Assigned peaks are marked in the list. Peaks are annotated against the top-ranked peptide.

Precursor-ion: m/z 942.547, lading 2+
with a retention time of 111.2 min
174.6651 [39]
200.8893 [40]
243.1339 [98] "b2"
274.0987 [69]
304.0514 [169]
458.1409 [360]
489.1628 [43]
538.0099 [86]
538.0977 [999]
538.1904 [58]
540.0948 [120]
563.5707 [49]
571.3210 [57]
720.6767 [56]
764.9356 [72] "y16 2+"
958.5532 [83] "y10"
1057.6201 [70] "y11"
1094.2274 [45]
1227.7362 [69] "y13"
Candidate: LEIPGFGLVSGGVDLVIAK (0.90)
Modifications: none | Elemental formula: C88H146N20O25 | Calculated monoisotopic mass: 1883.0768 Da | Intensity explained: 15% | Bond coverage: 5 of 18 | Protein: Nuclear factor NF4 (TGME49_205580, A0A125YNJ5) | Position in protein: 125-143 | Species: Toxoplasma gondii

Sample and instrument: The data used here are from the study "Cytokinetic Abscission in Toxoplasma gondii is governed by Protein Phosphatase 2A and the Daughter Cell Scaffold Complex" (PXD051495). Biological source: Toxoplasma gondii. Digestion enzyme: trypsin. Which instrument? Q Exactive HF.